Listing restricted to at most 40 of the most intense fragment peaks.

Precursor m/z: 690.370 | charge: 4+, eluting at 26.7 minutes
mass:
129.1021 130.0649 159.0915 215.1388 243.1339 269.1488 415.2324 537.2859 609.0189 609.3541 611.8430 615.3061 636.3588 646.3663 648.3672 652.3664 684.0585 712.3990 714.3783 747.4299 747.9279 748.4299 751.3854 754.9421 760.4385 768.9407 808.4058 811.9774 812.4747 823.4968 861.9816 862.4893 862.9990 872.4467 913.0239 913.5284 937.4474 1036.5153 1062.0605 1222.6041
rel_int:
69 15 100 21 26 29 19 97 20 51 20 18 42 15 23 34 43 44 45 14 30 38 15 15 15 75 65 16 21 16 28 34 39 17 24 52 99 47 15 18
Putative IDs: {"KQEASAVGTKPVVQLWVEGDVPHQR": 0.99}
Mods: none
Molecular formula: C122H196N36O37
Theoretical neutral mass: 2757.4562 Da
Bonds covered: 12 of 24
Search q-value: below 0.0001
Protein match: Biopolymer transport protein ExbD/TolR (Amuc_0546, B2UP14)
Interpreted peaks: imm W = 159.0915, y4++ = 269.1488, y4 = 537.2859, b6 = 615.3061, y5 = 636.3588, b13++ = 648.3672, b14++ = 712.3990, b7 = 714.3783, y6 = 751.3854, b15++ = 768.9407, y7 = 808.4058, b16++ = 861.9816, b16++ M+1 = 862.4893, b9 = 872.4467, y8 = 937.4474, y9 = 1036.5153, b20++ = 1062.0605, y10 = 1222.6041

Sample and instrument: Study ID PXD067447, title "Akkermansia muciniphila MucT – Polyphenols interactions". Sample: Akkermansia muciniphila ATCC BAA-835. Peptides were generated by digestion with trypsin. Recorded with HCD fragmentation (instrument: Orbitrap Exploris 480).